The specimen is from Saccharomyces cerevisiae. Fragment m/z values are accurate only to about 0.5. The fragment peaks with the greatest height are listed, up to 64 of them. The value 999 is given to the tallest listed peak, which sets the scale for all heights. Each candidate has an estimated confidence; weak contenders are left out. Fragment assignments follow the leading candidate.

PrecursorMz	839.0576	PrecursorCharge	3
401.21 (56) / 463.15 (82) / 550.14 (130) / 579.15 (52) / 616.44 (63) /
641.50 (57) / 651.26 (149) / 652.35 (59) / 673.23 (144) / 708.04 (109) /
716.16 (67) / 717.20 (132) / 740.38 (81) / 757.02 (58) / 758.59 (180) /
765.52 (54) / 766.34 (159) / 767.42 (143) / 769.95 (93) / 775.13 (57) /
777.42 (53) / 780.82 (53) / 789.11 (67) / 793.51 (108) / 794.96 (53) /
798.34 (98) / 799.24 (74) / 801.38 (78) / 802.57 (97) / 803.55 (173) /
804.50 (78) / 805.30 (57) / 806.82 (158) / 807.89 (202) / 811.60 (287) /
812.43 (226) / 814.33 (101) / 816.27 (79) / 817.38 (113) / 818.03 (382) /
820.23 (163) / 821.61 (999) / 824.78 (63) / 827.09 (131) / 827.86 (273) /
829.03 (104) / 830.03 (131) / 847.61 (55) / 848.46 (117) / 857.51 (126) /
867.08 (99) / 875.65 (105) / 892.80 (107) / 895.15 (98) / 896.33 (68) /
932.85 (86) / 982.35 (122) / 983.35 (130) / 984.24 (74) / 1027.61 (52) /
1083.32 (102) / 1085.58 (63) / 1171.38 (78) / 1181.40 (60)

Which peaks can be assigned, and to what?
y2 +SK(tmt) 463.15 | y3 +S 550.14 | y4 +T 651.26 | y5 +D 766.34 | y6 +E 895.15 | y7 +S 982.35 | y8 +T 1083.32 | b3 +(tmt)-DSM(ox) 579.15 | b4 +H 716.16 | b9++ 616.44 | b10++ +N 673.23 | b11++ +S 717.20 | b14++ +TSE 875.65 | b15++ +D 932.85 | b16++ +T 983.35 | y4 isotope 652.35 | y6 isotope 896.33

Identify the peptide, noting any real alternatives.
(tmt)-DSM(ox)HISNSNNSTSEDTSSK(tmt)
Confidence: 0.99

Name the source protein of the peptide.
Guanine nucleotide-binding protein subunit beta 1 (GPB1, Q08886), residues 666 to 684.

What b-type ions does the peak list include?
b3, b4, b9, b10, b11, b14, b15 and b16.